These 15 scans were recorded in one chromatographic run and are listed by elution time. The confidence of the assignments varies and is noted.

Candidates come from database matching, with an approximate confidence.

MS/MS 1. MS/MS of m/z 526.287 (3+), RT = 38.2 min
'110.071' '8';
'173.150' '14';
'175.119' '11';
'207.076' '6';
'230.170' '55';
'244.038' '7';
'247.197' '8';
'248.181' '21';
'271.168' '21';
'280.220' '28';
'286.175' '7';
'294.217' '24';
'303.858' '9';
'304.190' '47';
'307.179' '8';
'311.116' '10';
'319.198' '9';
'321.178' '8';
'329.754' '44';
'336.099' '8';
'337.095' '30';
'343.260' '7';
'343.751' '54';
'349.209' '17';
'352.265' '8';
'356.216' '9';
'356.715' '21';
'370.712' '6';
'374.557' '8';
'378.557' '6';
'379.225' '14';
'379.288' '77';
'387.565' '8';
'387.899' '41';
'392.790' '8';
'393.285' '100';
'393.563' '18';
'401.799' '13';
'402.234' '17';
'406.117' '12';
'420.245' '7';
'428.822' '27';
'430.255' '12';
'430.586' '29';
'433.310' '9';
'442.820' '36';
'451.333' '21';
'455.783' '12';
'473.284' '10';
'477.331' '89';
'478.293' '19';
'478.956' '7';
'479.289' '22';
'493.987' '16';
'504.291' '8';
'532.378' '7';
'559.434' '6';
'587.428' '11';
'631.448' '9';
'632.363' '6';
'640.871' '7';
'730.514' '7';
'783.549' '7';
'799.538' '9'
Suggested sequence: no reliable match

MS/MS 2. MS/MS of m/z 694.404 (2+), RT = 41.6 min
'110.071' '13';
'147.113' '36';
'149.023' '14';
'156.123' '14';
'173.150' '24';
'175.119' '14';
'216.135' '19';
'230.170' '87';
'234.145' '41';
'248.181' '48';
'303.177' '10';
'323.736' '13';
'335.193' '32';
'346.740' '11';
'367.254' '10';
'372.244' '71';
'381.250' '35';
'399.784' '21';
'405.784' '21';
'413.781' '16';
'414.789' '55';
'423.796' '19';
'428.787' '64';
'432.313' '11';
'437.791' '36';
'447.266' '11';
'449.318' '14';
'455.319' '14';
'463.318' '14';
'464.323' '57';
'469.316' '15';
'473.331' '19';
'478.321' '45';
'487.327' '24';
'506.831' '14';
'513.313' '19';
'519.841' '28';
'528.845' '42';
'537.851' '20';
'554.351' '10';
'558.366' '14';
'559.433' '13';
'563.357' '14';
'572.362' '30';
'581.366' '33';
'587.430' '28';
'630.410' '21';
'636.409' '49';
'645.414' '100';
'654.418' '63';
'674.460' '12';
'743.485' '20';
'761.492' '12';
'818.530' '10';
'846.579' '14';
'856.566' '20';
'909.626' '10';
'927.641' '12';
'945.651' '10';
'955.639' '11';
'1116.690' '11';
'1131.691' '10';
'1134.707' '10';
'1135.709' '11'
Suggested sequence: no reliable match

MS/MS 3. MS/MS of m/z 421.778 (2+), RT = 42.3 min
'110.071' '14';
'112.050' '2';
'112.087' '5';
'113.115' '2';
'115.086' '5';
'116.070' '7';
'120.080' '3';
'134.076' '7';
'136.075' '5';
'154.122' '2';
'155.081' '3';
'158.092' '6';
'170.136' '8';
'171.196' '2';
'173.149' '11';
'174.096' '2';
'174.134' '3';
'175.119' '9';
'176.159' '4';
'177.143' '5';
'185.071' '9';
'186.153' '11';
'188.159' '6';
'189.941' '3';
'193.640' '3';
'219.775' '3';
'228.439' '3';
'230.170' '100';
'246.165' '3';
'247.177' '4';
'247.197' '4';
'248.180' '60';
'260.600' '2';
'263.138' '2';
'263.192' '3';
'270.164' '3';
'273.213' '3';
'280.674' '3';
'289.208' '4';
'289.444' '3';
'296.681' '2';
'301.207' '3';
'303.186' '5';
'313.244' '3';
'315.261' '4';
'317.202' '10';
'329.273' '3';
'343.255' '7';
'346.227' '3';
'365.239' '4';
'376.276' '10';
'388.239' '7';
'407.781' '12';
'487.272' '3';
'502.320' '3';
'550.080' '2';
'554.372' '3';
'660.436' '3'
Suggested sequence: none found

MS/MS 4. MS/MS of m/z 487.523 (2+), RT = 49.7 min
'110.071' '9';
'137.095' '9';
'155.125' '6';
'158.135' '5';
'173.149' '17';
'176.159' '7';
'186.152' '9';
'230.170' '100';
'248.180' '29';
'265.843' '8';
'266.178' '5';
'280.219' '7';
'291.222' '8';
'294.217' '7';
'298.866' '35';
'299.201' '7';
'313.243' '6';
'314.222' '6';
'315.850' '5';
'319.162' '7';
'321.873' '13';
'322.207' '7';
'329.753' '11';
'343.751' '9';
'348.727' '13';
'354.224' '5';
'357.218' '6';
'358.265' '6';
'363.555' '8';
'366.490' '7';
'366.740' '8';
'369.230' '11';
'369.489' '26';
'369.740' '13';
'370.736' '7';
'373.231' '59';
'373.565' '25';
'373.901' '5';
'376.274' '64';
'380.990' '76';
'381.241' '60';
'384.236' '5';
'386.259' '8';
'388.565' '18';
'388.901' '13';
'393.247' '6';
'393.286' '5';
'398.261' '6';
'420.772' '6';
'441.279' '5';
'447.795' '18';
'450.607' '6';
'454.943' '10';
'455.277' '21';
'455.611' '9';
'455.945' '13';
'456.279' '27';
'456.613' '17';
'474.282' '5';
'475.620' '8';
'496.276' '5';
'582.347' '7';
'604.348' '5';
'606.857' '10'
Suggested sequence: unidentified

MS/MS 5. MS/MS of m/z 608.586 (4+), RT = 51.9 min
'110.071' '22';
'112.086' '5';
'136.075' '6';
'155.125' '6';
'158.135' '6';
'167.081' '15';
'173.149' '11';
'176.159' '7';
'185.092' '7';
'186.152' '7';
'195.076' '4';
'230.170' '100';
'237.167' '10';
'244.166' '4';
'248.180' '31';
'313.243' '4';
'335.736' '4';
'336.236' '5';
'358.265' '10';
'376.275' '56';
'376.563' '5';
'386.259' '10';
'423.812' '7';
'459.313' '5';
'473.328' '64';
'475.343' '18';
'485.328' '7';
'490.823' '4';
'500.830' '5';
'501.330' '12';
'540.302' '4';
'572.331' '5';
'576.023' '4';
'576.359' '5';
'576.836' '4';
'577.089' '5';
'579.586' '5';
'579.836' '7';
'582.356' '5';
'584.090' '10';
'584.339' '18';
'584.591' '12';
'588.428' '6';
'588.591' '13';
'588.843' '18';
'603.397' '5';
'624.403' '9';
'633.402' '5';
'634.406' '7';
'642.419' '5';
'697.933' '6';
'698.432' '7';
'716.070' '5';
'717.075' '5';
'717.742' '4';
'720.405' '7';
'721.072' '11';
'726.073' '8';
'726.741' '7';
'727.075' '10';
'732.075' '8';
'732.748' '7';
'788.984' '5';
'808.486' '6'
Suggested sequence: none found

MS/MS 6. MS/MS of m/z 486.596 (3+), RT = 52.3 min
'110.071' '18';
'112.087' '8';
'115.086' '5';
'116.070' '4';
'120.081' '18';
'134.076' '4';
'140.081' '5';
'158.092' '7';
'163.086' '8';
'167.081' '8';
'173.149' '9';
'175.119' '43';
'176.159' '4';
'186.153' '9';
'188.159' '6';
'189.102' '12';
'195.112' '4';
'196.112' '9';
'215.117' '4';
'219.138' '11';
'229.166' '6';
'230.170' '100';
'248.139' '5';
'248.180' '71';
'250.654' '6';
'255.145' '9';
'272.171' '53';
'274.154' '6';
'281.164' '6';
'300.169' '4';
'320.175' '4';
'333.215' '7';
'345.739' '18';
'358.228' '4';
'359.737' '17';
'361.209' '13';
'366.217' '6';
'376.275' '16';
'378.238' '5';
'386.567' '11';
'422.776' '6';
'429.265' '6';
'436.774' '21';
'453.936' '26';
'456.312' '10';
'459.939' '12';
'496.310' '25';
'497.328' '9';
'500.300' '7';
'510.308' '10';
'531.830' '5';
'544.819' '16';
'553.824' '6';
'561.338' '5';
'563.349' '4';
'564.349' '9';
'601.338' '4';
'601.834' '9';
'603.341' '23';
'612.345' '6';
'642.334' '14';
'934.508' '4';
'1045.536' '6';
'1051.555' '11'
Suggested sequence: [TMT6plex]-MK[TMT6plex]PGFS[Phospho]PR (0.85); other (0.15)
Annotated peaks: 175.119 is y1, 272.171 is y2, 361.209 is b1, 359.737 is b2²⁺, 436.774 is b4²⁺, 510.308 is b5²⁺, 642.334 is b7²⁺, 158.092 is y1-NH3, 255.145 is y2-NH3, 500.300 is y7-H3PO4²⁺, 544.819 is b6-H3PO4²⁺, 333.215 is a1, 453.936 is p-H3PO4³⁺, 112.087 is R-NH3 immonium, 120.081 is F immonium, 230.170 is whole tag

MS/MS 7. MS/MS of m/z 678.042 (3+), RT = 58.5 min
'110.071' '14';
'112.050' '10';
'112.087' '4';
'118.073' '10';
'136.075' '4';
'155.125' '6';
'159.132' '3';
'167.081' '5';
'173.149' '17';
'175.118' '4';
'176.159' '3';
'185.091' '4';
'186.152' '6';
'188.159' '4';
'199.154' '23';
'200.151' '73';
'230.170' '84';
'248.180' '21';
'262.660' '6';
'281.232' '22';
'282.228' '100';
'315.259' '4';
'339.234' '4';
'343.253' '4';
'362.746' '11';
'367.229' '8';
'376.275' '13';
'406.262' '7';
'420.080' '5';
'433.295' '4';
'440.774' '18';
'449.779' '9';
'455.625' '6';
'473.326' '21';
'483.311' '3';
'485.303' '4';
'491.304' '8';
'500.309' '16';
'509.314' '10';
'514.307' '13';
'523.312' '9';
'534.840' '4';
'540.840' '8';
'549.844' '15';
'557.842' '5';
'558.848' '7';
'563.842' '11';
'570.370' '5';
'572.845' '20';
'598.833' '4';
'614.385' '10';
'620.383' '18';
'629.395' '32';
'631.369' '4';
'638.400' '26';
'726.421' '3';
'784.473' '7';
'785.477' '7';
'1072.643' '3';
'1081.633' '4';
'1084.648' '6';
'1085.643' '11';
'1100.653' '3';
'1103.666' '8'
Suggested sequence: none found

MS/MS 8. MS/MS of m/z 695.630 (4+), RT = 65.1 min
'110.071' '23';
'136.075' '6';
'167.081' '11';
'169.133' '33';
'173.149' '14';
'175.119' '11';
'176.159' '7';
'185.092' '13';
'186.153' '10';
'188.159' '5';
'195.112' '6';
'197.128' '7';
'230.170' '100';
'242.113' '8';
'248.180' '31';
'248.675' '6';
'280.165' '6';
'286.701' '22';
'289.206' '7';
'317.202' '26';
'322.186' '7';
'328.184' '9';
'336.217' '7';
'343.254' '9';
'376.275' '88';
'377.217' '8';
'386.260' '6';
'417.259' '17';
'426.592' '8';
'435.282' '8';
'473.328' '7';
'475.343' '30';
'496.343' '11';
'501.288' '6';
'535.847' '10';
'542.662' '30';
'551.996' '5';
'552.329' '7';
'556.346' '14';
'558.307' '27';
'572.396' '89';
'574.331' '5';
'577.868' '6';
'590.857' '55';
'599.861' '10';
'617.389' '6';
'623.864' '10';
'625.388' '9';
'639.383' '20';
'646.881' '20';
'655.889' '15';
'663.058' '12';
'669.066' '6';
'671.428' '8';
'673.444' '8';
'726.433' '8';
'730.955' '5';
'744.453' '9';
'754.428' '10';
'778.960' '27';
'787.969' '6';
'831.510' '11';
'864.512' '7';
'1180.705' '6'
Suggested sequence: [TMT6plex]-SPSGPVK[TMT6plex]S[Phospho]PPLS[Phospho]PVGTTPVK[TMT6plex] (0.95)
Annotated peaks: 376.275 is y1, 475.343 is y2, 572.396 is y3, 286.701 is y3²⁺, 673.444 is y4, 831.510 is y6, 317.202 is b1, 501.288 is b3, 558.307 is b4, 754.428 is b6, 556.346 is b7²⁺, 1180.705 is b8-H3PO4, 590.857 is b8-H3PO4²⁺, 639.383 is b9-H3PO4²⁺, 744.453 is b11-H3PO4²⁺, 289.206 is a1, 386.260 is a2, 726.433 is a6, 167.081 is int. PS-H2O, 169.133 is int. PV-CO, 185.092 is int. PS, 195.112 is int. PP, 197.128 is int. PV, 242.113 is int. PSG, 230.170 is whole tag

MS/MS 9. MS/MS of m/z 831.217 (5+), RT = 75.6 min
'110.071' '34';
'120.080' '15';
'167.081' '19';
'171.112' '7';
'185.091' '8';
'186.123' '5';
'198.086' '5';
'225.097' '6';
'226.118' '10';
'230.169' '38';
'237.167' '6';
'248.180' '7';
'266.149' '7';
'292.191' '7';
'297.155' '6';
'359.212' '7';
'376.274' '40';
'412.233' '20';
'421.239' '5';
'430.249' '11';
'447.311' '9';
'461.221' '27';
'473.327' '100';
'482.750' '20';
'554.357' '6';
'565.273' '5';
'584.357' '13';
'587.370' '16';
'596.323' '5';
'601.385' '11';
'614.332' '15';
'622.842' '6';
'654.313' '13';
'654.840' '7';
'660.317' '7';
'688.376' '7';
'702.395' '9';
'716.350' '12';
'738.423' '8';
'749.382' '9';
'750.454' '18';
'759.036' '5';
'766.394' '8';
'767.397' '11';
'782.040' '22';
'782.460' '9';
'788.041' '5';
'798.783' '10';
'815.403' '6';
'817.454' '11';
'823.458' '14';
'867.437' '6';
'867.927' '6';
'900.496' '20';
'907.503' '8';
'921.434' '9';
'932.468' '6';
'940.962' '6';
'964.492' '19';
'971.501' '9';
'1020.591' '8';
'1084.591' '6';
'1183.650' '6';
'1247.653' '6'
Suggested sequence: [TMT6plex]-EAPSPLM[Oxidation]IHSPQMSQFQSLTHQS[Phospho]PPQQNVQPK[TMT6plex] (0.50); [TMT6plex]-EAPSPLM[Oxidation]IHSPQMS[Phospho]QFQSLTHQSPPQQNVQPK[TMT6plex] (0.20); [TMT6plex]-EAPSPLM[Oxidation]IHSPQMSQFQS[Phospho]LTHQSPPQQNVQPK[TMT6plex] (0.10); [TMT6plex]-EAPSPLM[Oxidation]IHSPQMSQFQSLT[Phospho]HQSPPQQNVQPK[TMT6plex] (0.05); other (0.15)
Annotated peaks, taking the likeliest candidate: 376.274 is y1, 473.327 is y2, 237.167 is y2²⁺, 601.385 is y3, 359.212 is b1, 430.249 is b2, 614.332 is b4, 971.501 is b7, 1084.591 is b8, 654.840 is b10²⁺, 767.397 is b12²⁺, 584.357 is y3-NH3, 412.233 is b2-H2O, 596.323 is b4-H2O, 907.503 is b7-CH4SO, 1020.591 is b8-CH4SO, 867.927 is b14-NH3²⁺, 167.081 is int. PS-H2O, 185.091 is int. PS, 225.097 is int. HS, 226.118 is int. PQ, 565.273 is int. PPQQN, 110.071 is H immonium, 120.080 is F immonium, 230.169 is whole tag

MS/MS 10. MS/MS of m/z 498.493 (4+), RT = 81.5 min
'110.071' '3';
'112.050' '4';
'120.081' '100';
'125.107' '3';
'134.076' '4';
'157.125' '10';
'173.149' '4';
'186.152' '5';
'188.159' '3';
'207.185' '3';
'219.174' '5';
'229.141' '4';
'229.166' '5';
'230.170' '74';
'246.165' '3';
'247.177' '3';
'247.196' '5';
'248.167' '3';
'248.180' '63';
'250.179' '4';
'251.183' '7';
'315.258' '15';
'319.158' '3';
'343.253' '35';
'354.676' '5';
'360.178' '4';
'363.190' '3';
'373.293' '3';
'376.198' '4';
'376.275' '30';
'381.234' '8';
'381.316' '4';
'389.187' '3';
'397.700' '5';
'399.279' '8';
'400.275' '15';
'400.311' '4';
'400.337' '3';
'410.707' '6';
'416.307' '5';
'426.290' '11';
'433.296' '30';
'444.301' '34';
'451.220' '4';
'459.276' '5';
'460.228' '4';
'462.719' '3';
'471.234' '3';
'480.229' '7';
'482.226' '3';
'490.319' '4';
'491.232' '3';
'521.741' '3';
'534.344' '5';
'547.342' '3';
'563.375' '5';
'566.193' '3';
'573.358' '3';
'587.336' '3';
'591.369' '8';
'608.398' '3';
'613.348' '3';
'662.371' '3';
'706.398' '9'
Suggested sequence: not identified

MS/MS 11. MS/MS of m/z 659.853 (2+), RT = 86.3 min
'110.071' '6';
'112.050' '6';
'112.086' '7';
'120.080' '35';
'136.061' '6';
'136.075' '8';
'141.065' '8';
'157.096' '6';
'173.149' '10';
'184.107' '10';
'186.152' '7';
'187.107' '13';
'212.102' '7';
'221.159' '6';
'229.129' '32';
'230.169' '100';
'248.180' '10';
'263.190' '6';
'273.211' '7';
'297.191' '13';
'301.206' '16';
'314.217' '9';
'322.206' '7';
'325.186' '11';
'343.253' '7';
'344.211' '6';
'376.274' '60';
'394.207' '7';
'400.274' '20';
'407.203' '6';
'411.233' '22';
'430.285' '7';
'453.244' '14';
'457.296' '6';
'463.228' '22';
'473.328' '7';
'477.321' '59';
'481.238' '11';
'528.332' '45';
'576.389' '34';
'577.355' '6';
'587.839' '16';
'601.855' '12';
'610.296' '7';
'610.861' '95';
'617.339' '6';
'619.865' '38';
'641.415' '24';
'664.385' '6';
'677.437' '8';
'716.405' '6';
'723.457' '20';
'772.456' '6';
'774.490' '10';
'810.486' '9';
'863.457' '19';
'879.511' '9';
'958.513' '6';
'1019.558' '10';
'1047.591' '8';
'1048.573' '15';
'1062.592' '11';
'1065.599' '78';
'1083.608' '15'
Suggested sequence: unassigned

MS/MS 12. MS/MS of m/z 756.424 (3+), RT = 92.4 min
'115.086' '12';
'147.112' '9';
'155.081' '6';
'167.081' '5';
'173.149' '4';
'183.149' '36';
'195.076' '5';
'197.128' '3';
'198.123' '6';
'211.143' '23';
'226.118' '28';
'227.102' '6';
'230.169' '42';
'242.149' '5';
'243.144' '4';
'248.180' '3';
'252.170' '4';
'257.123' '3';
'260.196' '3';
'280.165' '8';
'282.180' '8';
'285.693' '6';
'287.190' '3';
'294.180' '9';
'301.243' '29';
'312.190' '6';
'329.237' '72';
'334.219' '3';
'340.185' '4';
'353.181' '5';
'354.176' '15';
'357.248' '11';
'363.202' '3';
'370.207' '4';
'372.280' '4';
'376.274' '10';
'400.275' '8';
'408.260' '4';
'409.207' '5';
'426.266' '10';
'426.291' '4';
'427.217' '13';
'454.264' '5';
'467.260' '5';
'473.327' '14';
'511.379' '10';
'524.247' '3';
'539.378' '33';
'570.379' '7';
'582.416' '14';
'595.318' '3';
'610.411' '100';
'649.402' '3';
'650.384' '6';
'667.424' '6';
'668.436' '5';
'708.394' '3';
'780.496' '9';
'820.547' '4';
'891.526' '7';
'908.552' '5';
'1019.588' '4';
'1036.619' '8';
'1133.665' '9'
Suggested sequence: not identified

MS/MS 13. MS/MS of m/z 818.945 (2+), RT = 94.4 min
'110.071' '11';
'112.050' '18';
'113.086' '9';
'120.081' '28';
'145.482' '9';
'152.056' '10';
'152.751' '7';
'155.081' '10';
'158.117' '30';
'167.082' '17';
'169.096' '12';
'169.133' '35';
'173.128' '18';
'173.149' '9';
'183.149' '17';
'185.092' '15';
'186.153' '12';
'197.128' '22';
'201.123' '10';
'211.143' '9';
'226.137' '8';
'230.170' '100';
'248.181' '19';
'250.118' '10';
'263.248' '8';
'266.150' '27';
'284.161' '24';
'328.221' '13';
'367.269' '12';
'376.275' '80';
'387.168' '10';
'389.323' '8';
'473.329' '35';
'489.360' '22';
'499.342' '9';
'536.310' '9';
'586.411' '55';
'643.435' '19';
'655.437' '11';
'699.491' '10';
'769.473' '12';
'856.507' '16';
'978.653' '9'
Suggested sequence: [TMT6plex]-NTPERS[Phospho]GLPK[TMT6plex] (0.30); [TMT6plex]-NT[Phospho]PERSGLPK[TMT6plex] (0.25); other (0.45)
Annotated peaks, taking the likeliest candidate: 376.275 is y1, 473.329 is y2, 586.411 is y3, 643.435 is y4, 230.170 is whole tag

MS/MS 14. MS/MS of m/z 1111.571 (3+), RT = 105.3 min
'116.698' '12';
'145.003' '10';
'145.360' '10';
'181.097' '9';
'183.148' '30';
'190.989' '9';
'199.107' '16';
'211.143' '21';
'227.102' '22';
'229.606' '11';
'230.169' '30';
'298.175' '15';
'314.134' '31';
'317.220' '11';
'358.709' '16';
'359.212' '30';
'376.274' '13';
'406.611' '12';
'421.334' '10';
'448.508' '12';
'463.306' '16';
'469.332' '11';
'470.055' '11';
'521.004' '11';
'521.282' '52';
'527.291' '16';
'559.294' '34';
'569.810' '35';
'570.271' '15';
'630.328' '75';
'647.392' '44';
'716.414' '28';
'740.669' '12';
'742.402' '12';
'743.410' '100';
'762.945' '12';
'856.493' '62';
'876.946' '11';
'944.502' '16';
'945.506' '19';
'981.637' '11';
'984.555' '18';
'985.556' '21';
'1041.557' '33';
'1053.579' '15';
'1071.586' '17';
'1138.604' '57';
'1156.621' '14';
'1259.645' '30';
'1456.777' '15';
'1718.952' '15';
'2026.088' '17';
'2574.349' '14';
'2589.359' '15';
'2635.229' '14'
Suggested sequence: no reliable match

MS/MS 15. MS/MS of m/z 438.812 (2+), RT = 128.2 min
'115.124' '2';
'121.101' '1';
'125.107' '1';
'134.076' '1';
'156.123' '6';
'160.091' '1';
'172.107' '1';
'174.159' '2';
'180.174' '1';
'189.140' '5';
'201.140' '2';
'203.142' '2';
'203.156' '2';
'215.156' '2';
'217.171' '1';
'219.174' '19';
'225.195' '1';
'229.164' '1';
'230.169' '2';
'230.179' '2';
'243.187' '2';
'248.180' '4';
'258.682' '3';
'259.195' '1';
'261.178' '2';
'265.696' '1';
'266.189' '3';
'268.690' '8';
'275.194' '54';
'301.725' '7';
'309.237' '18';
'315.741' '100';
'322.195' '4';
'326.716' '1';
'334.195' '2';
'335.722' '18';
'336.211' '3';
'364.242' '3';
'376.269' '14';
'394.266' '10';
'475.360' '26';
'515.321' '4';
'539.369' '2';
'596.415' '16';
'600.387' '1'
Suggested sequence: no reliable match

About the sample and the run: Taxon: Homo sapiens. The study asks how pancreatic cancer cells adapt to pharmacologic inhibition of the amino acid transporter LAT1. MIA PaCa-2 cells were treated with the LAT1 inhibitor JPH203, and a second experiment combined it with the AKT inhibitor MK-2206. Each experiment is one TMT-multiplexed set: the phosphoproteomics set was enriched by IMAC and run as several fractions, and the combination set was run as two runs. Digest: trypsin. The experiment used Q Exactive as its mass spectrometer.